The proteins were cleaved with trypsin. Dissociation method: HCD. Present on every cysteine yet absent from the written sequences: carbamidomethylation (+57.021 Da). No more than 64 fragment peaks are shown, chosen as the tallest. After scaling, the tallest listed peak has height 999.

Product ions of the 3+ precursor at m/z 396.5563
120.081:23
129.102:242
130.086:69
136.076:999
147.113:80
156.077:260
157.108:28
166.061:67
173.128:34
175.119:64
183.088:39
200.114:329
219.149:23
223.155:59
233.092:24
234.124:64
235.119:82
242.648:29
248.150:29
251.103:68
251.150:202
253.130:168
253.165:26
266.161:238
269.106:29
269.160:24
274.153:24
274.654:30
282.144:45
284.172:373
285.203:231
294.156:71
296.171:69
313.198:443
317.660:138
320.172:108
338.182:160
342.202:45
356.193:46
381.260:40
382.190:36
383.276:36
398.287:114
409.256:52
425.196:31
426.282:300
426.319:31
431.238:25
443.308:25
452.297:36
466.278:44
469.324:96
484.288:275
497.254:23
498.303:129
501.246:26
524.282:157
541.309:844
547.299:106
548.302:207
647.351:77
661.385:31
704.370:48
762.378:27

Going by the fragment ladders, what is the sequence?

The precursor has m/z 396.5563 and charge 3+, which gives a neutral mass of 1186.647 Da.

The y ladder begins at 19.018 (water plus a proton) and is read from the C-terminus:
y1 147.113: +128.095 = K
y2 284.172: +137.059 = H
y4 484.288: +200.116 = a gap that may be L/I + S, or T + V (this step gives no order)
y5 647.351: +163.063 = Y
y6 762.378: +115.027 = D
The gap from the last y ion to the whole peptide (MH+) is 425.28, which corresponds to a gap, left open

Start at 1.007 (a proton) and follow the b series from the N-terminus:
b(n) 200.114: +199.107 = a gap that may be A + Q (this step gives no order)
b(n) 313.198: +113.084 = L/I
b(n) 426.282: +113.084 = L/I
b(n) 541.309: +115.027 = D
b(n) 704.370: +163.061 = Y

That gives <gap 199.107>LLDY<gap 200.116>HK; these steps do not settle the rest. Read L as L or I.

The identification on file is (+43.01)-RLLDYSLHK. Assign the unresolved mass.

- (+43.01)-R: calculated 199.107, observed 199.107
- SL: calculated 200.116, observed 200.116
The peptide's calculated mass is 1186.646 Da.

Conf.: very strong, 99%
Explained peaks:
mz,ion
147.113,y1
284.172,y2
484.288,y4
242.648,y4 2+
647.351,y5
762.378,y6
200.114,b1
313.198,b2
426.282,b3
541.309,b4
704.370,b5
129.102,y1-H2O
130.086,y1-NH3
266.161,y2-H2O
466.278,y4-H2O
296.171,b2-NH3
409.256,b3-NH3
524.282,b4-NH3
285.203,a2
398.287,a3
223.155,int(LH-CO)
233.092,int(YS-H2O)
251.103,int(YS)
251.150,int(LH)
320.172,int(SLH-H2O)
338.182,int(SLH)
342.202,int(LLD)
501.246,int(YSLH)
136.076,immonium Y